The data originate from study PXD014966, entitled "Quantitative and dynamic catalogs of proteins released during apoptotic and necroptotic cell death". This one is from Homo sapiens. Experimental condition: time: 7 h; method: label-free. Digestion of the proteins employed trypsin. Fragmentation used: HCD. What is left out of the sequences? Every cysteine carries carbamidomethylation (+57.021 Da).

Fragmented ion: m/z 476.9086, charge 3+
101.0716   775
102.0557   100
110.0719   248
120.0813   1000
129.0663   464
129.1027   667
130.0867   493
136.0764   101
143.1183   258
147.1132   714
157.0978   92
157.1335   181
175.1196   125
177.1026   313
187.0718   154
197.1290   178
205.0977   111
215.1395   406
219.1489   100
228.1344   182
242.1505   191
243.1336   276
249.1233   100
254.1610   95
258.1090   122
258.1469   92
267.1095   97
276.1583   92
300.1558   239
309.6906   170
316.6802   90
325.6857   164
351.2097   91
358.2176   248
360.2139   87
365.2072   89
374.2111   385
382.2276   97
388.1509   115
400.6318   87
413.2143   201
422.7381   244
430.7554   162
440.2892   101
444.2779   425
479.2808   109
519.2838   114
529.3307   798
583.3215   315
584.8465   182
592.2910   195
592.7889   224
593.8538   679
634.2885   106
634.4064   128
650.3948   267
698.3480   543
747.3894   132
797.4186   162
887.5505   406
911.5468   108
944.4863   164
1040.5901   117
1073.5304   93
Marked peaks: 147.1132 is y1; 276.1583 is y2; 413.2143 is y3; 583.3215 is y5; 698.3480 is y6; 797.4186 is y7; 944.4863 is y8; 1073.5304 is y9; 129.0663 is b2; 228.1344 is b3; 129.1027 is y1-H2O; 130.0867 is y1-NH3; 258.1469 is y2-H2O; 592.2910 is y10-H2O++; 592.7889 is y10-NH3++; 101.0716 is a2; 102.0557 is imm(E); 110.0719 is imm(H); 120.0813 is imm(F)
Peptide: AGVQEFVDGLHEK (0.99)
Mods: none | Calculated monoisotopic mass: 1427.7045 Da | Explained intensity: 43% | Order taken from the database: A1-G2, G9-L10